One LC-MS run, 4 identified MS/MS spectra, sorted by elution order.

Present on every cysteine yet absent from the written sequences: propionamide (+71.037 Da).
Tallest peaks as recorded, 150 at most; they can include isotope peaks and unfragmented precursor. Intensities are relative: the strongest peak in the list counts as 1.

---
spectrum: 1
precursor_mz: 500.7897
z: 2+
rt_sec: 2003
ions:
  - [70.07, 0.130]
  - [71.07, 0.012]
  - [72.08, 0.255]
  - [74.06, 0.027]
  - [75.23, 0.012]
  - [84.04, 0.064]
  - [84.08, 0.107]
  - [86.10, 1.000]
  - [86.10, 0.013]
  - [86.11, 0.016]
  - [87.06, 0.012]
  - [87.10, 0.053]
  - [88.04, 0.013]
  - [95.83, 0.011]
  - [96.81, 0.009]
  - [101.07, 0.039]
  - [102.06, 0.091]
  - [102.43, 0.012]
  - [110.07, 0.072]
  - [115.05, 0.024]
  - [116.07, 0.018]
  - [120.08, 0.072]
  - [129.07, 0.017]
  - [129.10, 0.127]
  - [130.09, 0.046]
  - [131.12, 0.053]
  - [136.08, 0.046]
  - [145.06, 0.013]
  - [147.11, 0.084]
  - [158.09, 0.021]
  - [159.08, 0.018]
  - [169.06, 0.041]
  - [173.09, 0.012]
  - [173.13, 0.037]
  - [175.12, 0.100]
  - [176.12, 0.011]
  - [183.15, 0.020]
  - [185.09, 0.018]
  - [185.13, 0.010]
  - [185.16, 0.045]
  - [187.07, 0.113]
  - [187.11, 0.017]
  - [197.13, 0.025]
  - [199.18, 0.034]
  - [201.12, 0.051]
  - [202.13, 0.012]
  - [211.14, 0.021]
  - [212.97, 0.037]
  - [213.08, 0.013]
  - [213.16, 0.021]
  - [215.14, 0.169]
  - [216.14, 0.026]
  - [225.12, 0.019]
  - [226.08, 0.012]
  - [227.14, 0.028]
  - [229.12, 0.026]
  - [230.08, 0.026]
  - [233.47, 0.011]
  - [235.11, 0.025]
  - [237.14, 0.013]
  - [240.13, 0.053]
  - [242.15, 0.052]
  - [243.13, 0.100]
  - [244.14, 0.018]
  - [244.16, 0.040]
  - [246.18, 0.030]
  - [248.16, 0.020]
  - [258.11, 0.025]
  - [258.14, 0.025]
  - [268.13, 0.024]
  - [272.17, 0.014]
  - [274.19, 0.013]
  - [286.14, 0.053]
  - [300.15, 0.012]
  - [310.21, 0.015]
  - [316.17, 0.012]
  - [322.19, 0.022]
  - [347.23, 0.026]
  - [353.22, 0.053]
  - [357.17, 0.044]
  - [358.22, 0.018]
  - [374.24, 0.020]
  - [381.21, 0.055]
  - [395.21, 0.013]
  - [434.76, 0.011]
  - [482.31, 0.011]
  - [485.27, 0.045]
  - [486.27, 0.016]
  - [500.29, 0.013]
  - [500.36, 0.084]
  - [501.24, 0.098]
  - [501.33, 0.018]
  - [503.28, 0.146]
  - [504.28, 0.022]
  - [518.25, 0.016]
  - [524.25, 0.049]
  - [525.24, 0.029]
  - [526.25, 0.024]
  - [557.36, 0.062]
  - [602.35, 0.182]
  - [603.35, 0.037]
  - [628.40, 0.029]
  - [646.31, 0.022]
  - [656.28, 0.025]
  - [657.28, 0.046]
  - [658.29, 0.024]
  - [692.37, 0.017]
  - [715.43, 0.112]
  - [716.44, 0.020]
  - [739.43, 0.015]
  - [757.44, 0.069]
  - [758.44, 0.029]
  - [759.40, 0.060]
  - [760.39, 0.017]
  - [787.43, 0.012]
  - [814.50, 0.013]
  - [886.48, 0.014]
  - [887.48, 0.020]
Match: EGVLVEQVK
Confidence: confident
Peaks accounted for: 86.10 (immonium L/I), 72.08 (immonium V), 602.35 (y5), 503.28 (y4), 129.10 (y1-H2O), 187.07 (b2), 715.43 (y6), 84.08 (immonium K-NH3), 102.06 (a1), 147.11 (y1), 84.04 (immonium E-H2O), 381.21 (b4-H2O), 286.14 (b3), 201.12 (int(VE-CO)), 130.09 (y1-NH3), 485.27 (y4-H2O), 185.16 (int(VL-CO)), 357.17 (int(VEQ)), 169.06 (b2-H2O), 101.07 (immonium Q), 603.35 (y5 isotope), 246.18 (y2), 229.12 (int(VE)), 258.11 (int(EQ)), 258.14 (a3), 268.13 (b3-H2O), 504.28 (y4 isotope), 213.16 (int(VL)), 374.24 (y3), 716.44 (y6 isotope), 159.08 (a2), 358.22 (y6^2), 486.27 (y4-H2O isotope), 814.50 (y7), 202.13 (int(VE-CO) isotope)

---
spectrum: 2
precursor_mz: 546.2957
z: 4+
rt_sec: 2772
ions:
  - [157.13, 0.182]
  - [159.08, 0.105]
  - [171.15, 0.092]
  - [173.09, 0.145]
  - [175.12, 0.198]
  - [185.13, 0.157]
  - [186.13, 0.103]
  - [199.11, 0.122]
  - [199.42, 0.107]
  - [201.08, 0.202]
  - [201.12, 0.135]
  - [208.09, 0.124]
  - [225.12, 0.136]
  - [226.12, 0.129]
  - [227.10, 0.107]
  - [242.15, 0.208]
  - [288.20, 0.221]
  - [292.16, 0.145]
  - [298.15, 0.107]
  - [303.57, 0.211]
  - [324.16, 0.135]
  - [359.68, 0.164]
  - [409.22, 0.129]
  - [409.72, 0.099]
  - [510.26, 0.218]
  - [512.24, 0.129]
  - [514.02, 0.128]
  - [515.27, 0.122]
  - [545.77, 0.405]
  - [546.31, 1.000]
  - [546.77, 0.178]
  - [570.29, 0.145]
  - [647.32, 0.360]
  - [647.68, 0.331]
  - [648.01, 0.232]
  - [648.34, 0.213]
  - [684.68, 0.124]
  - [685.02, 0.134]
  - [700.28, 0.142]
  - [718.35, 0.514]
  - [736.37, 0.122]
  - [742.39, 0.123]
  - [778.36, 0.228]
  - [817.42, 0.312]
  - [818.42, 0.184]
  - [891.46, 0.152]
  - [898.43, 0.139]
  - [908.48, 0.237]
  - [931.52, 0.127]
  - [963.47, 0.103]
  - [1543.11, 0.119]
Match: LQEVGRTEPELLVAHAYTR
Confidence: probable
Peaks accounted for: 718.35 (y6), 647.32 (y5), 647.68 (y17^3), 817.42 (y7), 648.01 (y17^3 isotope), 510.26 (y4), 648.34 (y17^3 2nd isotope), 242.15 (b2), 175.12 (y1), 818.42 (y7 isotope), 359.68 (y6^2), 570.29 (b10^2), 225.12 (b2-NH3), 324.16 (y5^2), 409.22 (y7^2)

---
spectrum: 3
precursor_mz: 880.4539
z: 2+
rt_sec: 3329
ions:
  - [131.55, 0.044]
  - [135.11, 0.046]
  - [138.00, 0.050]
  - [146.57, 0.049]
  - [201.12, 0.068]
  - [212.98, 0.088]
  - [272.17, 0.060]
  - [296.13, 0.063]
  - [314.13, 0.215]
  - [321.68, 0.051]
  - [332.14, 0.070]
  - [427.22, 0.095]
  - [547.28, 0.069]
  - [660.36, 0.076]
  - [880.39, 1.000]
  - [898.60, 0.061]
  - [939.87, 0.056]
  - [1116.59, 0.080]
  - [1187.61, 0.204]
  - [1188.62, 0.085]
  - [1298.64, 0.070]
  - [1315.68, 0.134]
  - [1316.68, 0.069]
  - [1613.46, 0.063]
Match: ETTIQAEDLVISESPK
Confidence: probable
Peaks accounted for: 314.13 (b3-H2O), 1187.61 (y11), 1315.68 (y12), 427.22 (b4-H2O), 1188.62 (y11 isotope), 1116.59 (y10), 660.36 (y6), 1298.64 (y12-NH3), 332.14 (b3), 1316.68 (y12 isotope), 547.28 (y5)

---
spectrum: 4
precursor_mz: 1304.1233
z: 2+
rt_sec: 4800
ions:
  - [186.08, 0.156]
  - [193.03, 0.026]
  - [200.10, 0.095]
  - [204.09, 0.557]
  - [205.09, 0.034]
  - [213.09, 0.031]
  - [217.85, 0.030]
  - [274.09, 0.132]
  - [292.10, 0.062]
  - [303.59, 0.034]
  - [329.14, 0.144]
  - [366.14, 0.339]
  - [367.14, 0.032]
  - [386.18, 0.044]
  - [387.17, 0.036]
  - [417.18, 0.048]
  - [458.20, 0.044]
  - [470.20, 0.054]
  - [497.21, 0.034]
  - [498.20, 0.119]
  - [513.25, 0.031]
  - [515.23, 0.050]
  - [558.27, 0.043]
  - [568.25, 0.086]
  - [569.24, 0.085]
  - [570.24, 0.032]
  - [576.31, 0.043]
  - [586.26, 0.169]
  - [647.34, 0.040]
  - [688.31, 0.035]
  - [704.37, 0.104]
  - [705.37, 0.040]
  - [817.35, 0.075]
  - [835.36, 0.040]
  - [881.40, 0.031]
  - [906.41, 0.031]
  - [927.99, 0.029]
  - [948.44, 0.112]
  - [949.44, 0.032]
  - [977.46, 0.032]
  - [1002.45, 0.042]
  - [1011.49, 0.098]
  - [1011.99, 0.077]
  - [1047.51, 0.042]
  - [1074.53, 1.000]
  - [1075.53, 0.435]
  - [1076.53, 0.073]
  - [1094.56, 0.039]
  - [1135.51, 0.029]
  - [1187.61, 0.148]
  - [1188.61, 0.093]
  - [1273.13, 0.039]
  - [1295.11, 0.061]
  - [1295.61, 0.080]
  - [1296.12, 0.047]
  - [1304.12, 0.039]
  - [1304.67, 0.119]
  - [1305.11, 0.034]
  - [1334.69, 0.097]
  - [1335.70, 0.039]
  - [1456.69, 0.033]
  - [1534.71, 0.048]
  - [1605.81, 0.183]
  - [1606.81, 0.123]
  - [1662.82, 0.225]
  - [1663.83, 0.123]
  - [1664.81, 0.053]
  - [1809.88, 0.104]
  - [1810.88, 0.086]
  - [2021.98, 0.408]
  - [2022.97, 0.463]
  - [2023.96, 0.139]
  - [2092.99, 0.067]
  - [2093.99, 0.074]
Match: QAEWAPDFGPSSFIPSWGATATGAR
Confidence: confident
Peaks accounted for: 1074.53 (y11), 2022.97 (y20 isotope), 1075.53 (y11 isotope), 2021.98 (y20), 1662.82 (y17), 1605.81 (y16), 586.26 (b5), 1187.61 (y12), 329.14 (b3), 1606.81 (y16 isotope), 1663.83 (y17 isotope), 498.20 (b4-NH3), 704.37 (y8), 1809.88 (y18), 1011.49 (y20^2), 1334.69 (y13), 200.10 (b2), 1188.61 (y12 isotope), 1810.88 (y18 isotope), 568.25 (b5-H2O), 569.24 (b5-NH3), 1295.61 (precursor-H2O^2 isotope), 1011.99 (y20^2 isotope), 2093.99 (y21 isotope), 1076.53 (y11 2nd isotope), 2092.99 (y21), 1295.11 (precursor-H2O^2), 470.20 (int(WAPD)), 515.23 (b4), 417.18 (int(PDFG)), 1296.12 (precursor-H2O^2 2nd isotope), 458.20 (int(AEWA)), 576.31 (y6), 647.34 (y7), 705.37 (y8 isotope), 1304.12 (precursor^2), 1335.70 (y13 isotope), 387.17 (int(AEW)), 497.21 (b4-H2O), 570.24 (b5-NH3 isotope), 977.46 (y10), 213.09 (int(PD))

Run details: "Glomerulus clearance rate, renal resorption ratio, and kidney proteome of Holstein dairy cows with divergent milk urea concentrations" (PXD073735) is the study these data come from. The sample under study is from Bos taurus. Sample details: strain: German Holstein; material: kidney cortex and medulla; medium: total mixed ration, 15% crude protein. Cleavage enzyme: trypsin. Instrument = Q Exactive HF.